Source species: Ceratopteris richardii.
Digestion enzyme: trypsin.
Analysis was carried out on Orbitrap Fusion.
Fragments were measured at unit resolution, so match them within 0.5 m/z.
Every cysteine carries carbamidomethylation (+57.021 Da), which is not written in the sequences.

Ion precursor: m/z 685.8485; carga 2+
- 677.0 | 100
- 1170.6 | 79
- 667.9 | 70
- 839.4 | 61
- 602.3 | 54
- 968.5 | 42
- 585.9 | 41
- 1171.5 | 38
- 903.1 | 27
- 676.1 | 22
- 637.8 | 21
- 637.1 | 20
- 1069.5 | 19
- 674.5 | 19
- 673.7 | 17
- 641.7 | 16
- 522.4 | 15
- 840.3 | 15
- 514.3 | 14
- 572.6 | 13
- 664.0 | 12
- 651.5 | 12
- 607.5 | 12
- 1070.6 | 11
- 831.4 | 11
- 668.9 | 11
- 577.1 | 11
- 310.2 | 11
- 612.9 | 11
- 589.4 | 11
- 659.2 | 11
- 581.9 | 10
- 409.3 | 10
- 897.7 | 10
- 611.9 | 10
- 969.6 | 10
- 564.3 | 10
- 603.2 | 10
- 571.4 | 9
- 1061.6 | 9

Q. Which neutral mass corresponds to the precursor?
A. 1369.682 Da = 2 × (m/z − 1.00728).

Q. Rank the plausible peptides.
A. TVTTEGMELVYK
Reliability: firm

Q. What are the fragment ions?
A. y2 310.2 | y3 409.3 | b5-H2O 514.3 | y4 522.4 | y10++ 585.9 | b6 589.4 | y5 651.5 | p-H2O++ 677.0 | b8-H2O 831.4 | y7 839.4 | y7 iso1 840.3 | y8 968.5 | y8 iso1 969.6 | b10 1061.6 | y9 1069.5 | y9 iso1 1070.6 | y10 1170.6 | y10 iso1 1171.5

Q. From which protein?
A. protein-disulfide reductase (KP509_32G016200, A0A8T2QR32), residues 310 to 321.